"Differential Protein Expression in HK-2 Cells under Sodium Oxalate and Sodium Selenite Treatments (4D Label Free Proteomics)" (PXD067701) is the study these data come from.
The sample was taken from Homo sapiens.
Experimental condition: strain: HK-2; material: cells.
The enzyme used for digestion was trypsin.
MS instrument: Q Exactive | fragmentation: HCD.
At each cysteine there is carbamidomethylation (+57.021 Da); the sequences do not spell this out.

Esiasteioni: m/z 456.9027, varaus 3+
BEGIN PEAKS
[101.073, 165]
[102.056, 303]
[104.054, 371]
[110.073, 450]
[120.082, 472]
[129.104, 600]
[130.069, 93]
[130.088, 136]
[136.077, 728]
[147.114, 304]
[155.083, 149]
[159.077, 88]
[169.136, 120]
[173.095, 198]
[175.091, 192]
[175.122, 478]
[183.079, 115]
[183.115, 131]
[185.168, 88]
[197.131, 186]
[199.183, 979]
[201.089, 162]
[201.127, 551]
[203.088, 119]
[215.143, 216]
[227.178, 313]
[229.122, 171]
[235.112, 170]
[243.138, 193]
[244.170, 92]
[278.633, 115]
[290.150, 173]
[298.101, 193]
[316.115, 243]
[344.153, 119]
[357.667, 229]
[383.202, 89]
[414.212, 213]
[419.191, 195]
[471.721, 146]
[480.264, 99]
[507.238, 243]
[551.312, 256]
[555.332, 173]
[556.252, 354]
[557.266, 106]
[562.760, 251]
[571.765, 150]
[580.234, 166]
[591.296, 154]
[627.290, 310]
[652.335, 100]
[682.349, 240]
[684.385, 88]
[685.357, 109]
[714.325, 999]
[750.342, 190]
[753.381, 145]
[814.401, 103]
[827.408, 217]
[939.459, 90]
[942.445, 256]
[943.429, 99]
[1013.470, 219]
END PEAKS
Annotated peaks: imm(E) at 102.056; imm(H) at 110.073; internal SA at 159.077; y1 at 175.122; internal IS-H2O at 183.115; a2 at 199.183; y3-H2O^2+ at 201.089; internal IS at 201.127; internal LE-CO at 215.143; b2 at 227.178; internal DI at 229.122; internal LE at 243.138; y4^2+ at 278.633; y2 at 290.150; internal EAD at 316.115; y6^2+ at 357.667; y7^2+ at 414.212; y3 at 419.191; y8^2+ at 471.721; y9^2+ at 507.238; y4 at 556.252; y10-H2O^2+ at 562.760; y10^2+ at 571.765; y5 at 627.290; y6 at 714.325; y7 at 827.408; y8 at 942.445; y9 at 1013.470
First choice: LLEADISAHEDR, probability 99%
Formula: C57H93N17O22; Precursor error: +13.3 ppm; Share of listed intensity explained: 55%; Cleavages seen: 10 of 11; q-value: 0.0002; Protein: Spectrin alpha chain, non-erythrocytic 1 (SPTAN1, Q13813); Protein's organism: Homo sapiens; Observed mass: 1367.686 Da